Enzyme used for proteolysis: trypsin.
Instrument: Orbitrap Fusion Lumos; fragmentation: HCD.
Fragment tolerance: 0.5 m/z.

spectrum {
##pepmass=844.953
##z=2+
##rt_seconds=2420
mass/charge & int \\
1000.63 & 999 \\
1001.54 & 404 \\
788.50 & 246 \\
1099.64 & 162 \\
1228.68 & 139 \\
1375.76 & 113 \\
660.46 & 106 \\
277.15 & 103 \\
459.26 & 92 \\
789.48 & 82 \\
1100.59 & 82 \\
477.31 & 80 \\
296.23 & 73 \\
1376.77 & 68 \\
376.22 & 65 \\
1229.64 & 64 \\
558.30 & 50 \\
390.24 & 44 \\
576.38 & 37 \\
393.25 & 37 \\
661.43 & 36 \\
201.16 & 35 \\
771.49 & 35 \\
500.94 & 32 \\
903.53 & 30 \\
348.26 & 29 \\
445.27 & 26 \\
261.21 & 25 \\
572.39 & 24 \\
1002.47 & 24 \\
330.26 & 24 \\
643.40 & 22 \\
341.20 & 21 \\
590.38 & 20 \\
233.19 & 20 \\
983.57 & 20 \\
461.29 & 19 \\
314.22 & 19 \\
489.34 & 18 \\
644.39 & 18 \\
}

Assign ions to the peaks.
201.16: b(2) | 296.23: b(3)-H2O | 314.22: b(3) | 376.22: y(3)-NH3 | 393.25: y(3) | 461.29: b(4) | 489.34: y(4)-NH3 | 500.94: y(9)^2 | 572.39: b(5)-H2O | 590.38: b(5) | 643.40: y(6)-NH3 | 660.46: y(6) | 771.49: y(7)-NH3 | 788.50: y(7) | 789.48: y(7)+i | 903.53: y(8) | 983.57: y(9)-NH3 | 1000.63: y(9) | 1001.54: y(9)+i | 1099.64: y(10) | 1100.59: y(10)+i | 1228.68: y(11) | 1229.64: y(11)+i | 1375.76: y(12) | 1376.77: y(12)+i

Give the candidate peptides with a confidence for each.
ISIFEVPDQPGIAFR
ID confidence: firm

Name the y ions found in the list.
y3, y6, y7, y8, y9, y10, y11 and y12.

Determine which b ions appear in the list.
b2, b3, b4 and b5.

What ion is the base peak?
m/z 1000.63 is y(9): the last 9 residues (PDQPGIAFR), charge 1+.

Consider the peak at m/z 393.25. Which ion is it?
m/z 393.25 corresponds to y(3), i.e. the last 3 residues (AFR), charge 1+.